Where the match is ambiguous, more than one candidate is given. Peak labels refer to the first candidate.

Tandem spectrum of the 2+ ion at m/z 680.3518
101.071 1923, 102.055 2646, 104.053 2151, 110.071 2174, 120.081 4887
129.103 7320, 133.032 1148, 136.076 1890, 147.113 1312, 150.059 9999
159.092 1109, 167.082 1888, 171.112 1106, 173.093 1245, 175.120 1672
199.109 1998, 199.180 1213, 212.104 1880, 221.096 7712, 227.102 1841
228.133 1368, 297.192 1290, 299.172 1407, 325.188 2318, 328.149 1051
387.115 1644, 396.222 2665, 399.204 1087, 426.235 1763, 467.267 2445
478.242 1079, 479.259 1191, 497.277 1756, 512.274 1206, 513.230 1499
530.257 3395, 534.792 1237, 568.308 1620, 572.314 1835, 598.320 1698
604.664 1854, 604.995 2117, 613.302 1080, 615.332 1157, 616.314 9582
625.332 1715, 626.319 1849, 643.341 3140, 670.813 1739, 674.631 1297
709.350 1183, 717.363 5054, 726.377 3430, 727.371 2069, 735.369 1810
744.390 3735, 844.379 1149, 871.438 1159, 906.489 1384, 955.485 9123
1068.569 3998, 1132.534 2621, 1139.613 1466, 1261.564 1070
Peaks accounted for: 150.059: y1, 221.096: y2, 616.314: y7, 717.363: y8, 173.093: b2, 530.257: b6, 643.341: b7, 744.390: b8, 955.485: b11, 1068.569: b12, 1139.613: b13, 212.104: b3-H2O, 513.230: b6-NH3, 625.332: b7-H2O, 626.319: b7-NH3, 726.377: b8-H2O, 171.112: int(GL), 199.109: int(TP), 228.133: int(GGL), 299.172: int(GGLA), 325.188: int(PGGL), 396.222: int(PGGLA), 104.053: imm. M
Leading candidate: ATGSNVITPGGLAAM
Posterior probability: 0.99
Modified residues: none; Share of listed intensity explained: 53%; Backbone bonds with an ion: 8 of 14; Precursor neutral mass: 1358.689 Da; Peptide ends: one end was not made by the enzyme; Order taken from the database: A1-T2, G3-V6, P9-G11

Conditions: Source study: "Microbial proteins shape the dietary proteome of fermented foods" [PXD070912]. Digestion protease: trypsin. Fragmentation was carried out by HCD, with Orbitrap Exploris 480 as the instrument.